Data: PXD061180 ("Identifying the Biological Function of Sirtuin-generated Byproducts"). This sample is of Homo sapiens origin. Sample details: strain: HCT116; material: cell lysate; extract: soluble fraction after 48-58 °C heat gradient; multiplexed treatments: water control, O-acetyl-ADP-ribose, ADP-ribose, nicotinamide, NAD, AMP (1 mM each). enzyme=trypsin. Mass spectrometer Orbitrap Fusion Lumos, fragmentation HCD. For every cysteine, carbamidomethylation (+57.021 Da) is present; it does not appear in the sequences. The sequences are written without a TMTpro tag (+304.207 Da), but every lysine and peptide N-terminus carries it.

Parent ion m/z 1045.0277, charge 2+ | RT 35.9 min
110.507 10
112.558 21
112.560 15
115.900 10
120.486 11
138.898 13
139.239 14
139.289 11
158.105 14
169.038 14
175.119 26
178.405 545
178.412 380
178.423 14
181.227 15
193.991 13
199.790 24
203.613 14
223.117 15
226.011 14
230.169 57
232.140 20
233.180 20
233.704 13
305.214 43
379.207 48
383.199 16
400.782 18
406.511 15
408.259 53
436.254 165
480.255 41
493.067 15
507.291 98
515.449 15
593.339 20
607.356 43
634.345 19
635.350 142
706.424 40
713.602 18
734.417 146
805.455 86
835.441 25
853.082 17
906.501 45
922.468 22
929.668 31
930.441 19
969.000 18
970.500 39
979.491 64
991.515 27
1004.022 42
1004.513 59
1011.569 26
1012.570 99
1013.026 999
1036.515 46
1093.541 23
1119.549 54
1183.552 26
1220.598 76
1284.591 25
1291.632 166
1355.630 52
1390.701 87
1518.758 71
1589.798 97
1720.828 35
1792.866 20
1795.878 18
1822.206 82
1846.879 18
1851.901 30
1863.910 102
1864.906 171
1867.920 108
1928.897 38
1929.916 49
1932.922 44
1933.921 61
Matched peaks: y1 at 175.119, y2 at 232.140, intact tag at 305.214, y3 at 379.207, a1 at 408.259, b1 at 436.254, y4 at 480.255, b2 at 507.291, y5 at 593.339, a3 at 607.356, b3 at 635.350, a4 at 706.424, b4 at 734.417, b5 at 805.455, y7 at 835.441, b6 at 906.501, y8 at 922.468, y9 at 979.491, precursor-64(2+) at 1013.026, precursor-17(2+) at 1036.515, b8-17 at 1093.541, y11-64 at 1119.549, y11 at 1183.552, y12-64 at 1220.598, y12 at 1284.591, y13-64 at 1291.632, y13 at 1355.630, y14-64 at 1390.701, y15-64 at 1518.758, y16-64 at 1589.798
Proposed peptide: MAQVATGM[+15.9949]GSNQITFGR
Reliability: almost certain, 99%
Molecular formula: C81[13C]7H146N24[15N]2O28S2
Theoretical neutral mass: 2088.0417 Da
From protein: Epsin-2 (EPN2, O95208)
Position in protein: 154-170
Stretches of unproven order: G7-M8, N11-Q12